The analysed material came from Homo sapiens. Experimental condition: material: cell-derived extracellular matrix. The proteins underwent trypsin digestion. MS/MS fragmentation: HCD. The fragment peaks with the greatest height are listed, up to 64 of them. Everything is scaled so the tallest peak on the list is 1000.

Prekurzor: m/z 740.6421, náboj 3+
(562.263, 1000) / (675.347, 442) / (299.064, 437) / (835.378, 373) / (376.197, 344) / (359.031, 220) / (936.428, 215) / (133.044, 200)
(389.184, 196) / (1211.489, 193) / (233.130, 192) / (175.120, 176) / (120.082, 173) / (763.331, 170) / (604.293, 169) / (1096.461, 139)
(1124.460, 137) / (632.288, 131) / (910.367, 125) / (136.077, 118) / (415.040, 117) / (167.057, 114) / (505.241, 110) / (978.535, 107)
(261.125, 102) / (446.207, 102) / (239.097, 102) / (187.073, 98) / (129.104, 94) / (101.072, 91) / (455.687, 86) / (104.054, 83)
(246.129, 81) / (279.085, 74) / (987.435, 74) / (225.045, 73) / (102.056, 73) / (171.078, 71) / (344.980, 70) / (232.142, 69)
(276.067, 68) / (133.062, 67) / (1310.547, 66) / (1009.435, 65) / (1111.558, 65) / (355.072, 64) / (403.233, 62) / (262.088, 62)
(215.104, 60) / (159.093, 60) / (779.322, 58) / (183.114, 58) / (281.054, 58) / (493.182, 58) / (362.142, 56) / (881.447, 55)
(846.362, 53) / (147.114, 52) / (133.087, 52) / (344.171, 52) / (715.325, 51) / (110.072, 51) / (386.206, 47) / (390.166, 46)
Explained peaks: 175.120: y1 | 232.142: y2 | 376.197: y4 | 505.241: y5 | 562.263: y6 | 675.347: y7 | 835.378: y8 | 936.428: y9 | 1096.461: y10 | 1211.489: y11 | 1310.547: y12 | 261.125: b2 | 389.184: b3 | 446.207: b4 | 632.288: b5 | 779.322: b6 | 910.367: b7 | 1009.435: b8 | 1124.460: b9 | 715.325: b6-64 | 846.362: b7-64 | 233.130: a2 | 604.293: a5 | 187.073: internal GE | 215.104: internal VD | 262.088: internal C[Carbamidomethyl]T | 276.067: internal DC[Carbamidomethyl] | 279.085: internal M[Oxidation]M | 493.182: internal M[Oxidation]MVD | 101.072: imm(Q) | 102.056: imm(E) | 104.054: imm(M) | 133.044: imm(C(cam)) | 136.077: imm(Y) | 159.093: imm(W)
Best hit: PYQGWM[Oxidation]MVDC[Carbamidomethyl]TC[Carbamidomethyl]LGEGSGR - 65% / PYQGWMM[Oxidation]VDC[Carbamidomethyl]TC[Carbamidomethyl]LGEGSGR - 30%
Protein match: Fibronectin (FN1, P02751); Measured neutral mass: 2218.904 Da